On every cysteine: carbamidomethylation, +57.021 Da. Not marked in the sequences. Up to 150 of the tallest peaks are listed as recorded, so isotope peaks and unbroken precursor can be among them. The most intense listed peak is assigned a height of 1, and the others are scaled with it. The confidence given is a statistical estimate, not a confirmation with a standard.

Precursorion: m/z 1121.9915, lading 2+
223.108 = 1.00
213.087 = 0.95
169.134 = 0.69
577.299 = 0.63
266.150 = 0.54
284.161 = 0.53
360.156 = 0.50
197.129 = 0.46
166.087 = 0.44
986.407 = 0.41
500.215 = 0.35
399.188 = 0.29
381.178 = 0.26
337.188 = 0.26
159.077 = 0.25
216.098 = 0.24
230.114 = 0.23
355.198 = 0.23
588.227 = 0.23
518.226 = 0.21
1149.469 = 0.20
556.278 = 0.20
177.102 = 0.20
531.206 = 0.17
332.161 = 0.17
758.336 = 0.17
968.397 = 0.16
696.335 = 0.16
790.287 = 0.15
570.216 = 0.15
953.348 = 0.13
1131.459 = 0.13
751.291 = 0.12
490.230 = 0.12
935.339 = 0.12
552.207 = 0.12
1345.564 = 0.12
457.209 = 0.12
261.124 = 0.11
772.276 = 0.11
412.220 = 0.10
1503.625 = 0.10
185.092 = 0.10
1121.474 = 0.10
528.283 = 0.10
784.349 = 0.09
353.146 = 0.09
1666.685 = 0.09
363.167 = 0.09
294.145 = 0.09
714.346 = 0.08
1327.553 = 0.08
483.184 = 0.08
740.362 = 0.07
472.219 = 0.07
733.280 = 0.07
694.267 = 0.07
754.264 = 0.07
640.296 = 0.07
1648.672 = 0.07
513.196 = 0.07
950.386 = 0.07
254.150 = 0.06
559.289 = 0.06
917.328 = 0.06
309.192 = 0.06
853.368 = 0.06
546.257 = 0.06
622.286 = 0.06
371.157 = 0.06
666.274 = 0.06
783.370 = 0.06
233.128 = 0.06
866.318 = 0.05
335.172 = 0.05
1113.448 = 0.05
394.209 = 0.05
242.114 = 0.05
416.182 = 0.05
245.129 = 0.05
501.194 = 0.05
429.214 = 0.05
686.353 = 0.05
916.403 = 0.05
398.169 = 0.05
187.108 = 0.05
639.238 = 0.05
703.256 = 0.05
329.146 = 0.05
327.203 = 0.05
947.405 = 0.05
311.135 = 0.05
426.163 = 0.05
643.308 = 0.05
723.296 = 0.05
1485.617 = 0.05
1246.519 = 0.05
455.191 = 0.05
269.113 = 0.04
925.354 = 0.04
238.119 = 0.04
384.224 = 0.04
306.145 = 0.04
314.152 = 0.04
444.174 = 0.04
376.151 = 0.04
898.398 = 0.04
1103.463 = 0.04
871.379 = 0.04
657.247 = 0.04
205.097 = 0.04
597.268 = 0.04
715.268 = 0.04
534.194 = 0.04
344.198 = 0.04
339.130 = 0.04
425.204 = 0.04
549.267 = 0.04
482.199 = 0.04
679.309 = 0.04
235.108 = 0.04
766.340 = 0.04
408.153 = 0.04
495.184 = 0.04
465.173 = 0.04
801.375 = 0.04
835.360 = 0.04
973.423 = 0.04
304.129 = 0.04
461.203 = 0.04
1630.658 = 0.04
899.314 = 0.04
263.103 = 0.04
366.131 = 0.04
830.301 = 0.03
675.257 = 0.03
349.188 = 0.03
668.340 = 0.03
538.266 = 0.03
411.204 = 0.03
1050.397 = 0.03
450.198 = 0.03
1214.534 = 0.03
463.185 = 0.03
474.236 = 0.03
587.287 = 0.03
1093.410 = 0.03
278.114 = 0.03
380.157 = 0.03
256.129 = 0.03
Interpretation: GTPDFPVSDGPSGSSDYPVSAGF
How sure: 99%
Mods: none; Formula: C99H139N23O37; Explained intensity: 46%; Cleavages seen: 15 of 22; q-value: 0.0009; Protein match: C-type lectin domain-containing protein (clec-209, G5EBG4); Location: 274-296; Taxon: Caenorhabditis elegans; Order not shown by the fragments: G1-T2, P6-V7, P11-G13, S14-D16, P18-V19
Fragment annotation: 159.077 = b2 | 166.087 = y1 | 205.097 = y2-H2O | 216.098 = internal SAG | 223.108 = y2 | 238.119 = b3-H2O | 242.114 = internal GPS | 256.129 = b3 | 266.150 = internal PVS-H2O | 284.161 = internal PVS | 294.145 = y3 | 329.146 = internal PSGS | 344.198 = internal FPV | 353.146 = b4-H2O | 355.198 = internal PVSA | 360.156 = internal PDF | 363.167 = y4-H2O | 366.131 = internal SDY | 371.157 = b4 | 376.151 = internal DYP | 381.178 = y4 | 399.188 = internal PVSD | 412.220 = internal PVSAG | 457.209 = internal PDFP | 461.203 = internal TPDF | 463.185 = internal SDYP | 490.230 = a5 | 500.215 = b5-H2O | 518.226 = b5 | 531.206 = internal PSGSSD | 556.278 = internal PDFPV | 559.289 = y6-H2O | 577.299 = y6 | 597.268 = b6-H2O | 643.308 = internal PDFPVS | 686.353 = a7 | 696.335 = b7-H2O | 714.346 = b7 | 740.362 = y7 | 783.370 = b8-H2O | 801.375 = b8 | 898.398 = b9-H2O | 916.403 = b9 | 973.423 = b10 | 1214.534 = b13 | 1485.617 = b16-H2O | 1503.625 = b16 | 1648.672 = b17-H2O | 1666.685 = b17

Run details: Organism of origin: Caenorhabditis elegans. The sample: strain: syp-4::ha(ie29); gfp::cosa-1(meIs8); genotype: HA-tagged SYP-4, GFP-tagged COSA-1; material: meiotic nuclei from germline; time: young adult (48 hours after L1); medium: peptone-enriched nematode growth medium with E. coli OP50; treatment: bait: anti-HA antibody (SYP-4::HA); extract: anti-HA immunoprecipitation, in-gel digestion. Proteolysis: chymotrypsin.